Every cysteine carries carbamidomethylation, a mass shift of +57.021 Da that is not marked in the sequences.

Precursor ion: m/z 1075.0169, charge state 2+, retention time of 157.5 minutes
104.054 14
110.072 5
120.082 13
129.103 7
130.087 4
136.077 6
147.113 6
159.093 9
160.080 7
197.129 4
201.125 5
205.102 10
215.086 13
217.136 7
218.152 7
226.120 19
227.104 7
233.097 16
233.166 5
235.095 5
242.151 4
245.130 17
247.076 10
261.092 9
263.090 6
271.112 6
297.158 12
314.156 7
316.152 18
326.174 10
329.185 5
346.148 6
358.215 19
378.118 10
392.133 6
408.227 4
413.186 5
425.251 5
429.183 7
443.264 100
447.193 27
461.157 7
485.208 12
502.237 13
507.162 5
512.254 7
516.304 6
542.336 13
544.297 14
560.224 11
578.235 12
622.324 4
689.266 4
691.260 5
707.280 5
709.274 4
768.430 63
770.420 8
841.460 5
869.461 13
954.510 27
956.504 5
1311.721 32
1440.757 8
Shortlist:
1. MTVDMMEPFIWPEVPQAK (99%)
Modified residues: none; Elemental formula: C98H149N21O27S3; Monoisotopic mass: 2148.0094 Da; Precursor mass error: +4.6 ppm; Cleavages seen: 11 of 17; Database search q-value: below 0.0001; Organism: Candida albicans; Precursor neutral mass: 2148.019 Da; Order taken from the database: M1-T2, V3-D4, P8-I10, P12-E13, P15-Q16
Ions assigned:
| m/z | ion |
|---|---|
| 147.11 | y1 |
| 218.15 | y2 |
| 443.26 | y4 |
| 542.34 | y5 |
| 768.43 | y7 |
| 954.51 | y8 |
| 1311.72 | y11 |
| 1440.76 | y12 |
| 233.10 | b2 |
| 447.19 | b4 |
| 578.24 | b5 |
| 709.27 | b6 |
| 129.10 | y1-18 |
| 130.09 | y1-17 |
| 201.13 | y2-17 |
| 329.19 | y3-17 |
| 425.25 | y4-18 |
| 215.09 | b2-18 |
| 314.16 | b3-18 |
| 429.18 | b4-18 |
| 560.22 | b5-18 |
| 691.26 | b6-18 |
| 205.10 | a2 |
| 197.13 | int VP |
| 217.14 | int PF-28 |
| 226.12 | int PQ |
| 227.10 | int EP |
| 235.10 | int MM-28 |
| 245.13 | int PF |
| 247.08 | int DM |
| 261.09 | int ME |
| 263.09 | int MM |
| 297.16 | int PQA |
| 316.15 | int TVD |
| 326.17 | int PEV |
| 346.15 | int VDM |
| 358.22 | int PFI |
| 378.12 | int DMM |
| 392.13 | int MME |
| 413.19 | int WPE |
| 507.16 | int DMME |
| 512.25 | int WPEV |
| 544.30 | int PFIW |
| 622.32 | int PEVPQA |
| 104.05 | immonium M |
| 120.08 | immonium F |
| 159.09 | immonium W |

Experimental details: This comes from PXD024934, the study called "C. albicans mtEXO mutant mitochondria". This sample is of Candida albicans origin. The sample: material: isolated mitochondria; extract: FASP trypsin digest. Protease used: trypsin. Spectra were recorded on LTQ Orbitrap Elite using HCD fragmentation.